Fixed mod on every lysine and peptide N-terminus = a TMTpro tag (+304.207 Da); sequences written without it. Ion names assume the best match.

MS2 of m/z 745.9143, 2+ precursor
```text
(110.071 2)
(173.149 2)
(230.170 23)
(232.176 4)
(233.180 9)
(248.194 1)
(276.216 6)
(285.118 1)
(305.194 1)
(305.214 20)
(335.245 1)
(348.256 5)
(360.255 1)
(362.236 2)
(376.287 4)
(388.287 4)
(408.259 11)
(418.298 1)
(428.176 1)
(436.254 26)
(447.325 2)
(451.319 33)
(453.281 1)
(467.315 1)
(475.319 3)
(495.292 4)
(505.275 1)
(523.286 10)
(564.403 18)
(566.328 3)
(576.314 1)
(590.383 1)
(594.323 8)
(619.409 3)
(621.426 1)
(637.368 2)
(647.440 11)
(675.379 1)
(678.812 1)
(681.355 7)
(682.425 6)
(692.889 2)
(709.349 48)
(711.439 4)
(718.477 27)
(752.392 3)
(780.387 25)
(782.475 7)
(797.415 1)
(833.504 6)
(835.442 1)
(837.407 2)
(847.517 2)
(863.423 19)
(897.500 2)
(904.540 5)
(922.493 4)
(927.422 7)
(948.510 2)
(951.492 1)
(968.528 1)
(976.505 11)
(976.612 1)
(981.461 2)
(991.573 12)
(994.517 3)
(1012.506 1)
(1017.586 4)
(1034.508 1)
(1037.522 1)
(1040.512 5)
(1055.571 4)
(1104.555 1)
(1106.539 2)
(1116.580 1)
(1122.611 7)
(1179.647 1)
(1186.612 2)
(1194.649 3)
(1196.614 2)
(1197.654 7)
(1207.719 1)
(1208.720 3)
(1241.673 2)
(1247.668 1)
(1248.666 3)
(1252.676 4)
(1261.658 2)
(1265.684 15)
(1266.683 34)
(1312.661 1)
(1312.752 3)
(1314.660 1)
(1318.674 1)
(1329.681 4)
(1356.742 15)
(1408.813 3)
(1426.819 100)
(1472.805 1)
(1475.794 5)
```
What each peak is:
intact tag 305.214
a1 408.259
b1 436.254
y1 451.319
a2 495.292
b2-H2O 505.275
b2 523.286
y2 564.403
a3 566.328
b3-H2O 576.314
b3 594.323
y3-CH4SO 647.440
a4 681.355
b4 709.349
y3 711.439
y4-CH4SO 718.477
a5 752.392
b5 780.387
y4 782.475
y5-CH4SO 833.504
b6-CH4SO 863.423
y5 897.500
y6-CH4SO 904.540
b6 927.422
b7-CH4SO 976.505
y7-CH4SO 991.573
a7 1012.506
b7 1040.512
y7 1055.571
Best candidate: MSADAM[Oxidation]LK [0.99]
PTMs: oxidation on M6
Molecular formula: C51[13C]14H113N11[15N]4O19S2
Theoretical neutral mass: 1489.8130 Da
Error: +0.7 ppm
Intensity explained: 50%
Cleavages seen: 7 of 7
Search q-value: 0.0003
From protein: Troponin I, fast skeletal muscle (Tnni2, P13412)
Taxon: Mus musculus
Order not shown by the fragments: none

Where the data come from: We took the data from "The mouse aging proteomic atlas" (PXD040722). The sample material stems from Mus musculus. The sample: strain: C57BL/6J; genotype: wild type; mixed in run: ages 6, 15, 24 and 30 months. Proteins were subjected to digestion with trypsin. Data acquired on Orbitrap Fusion Lumos.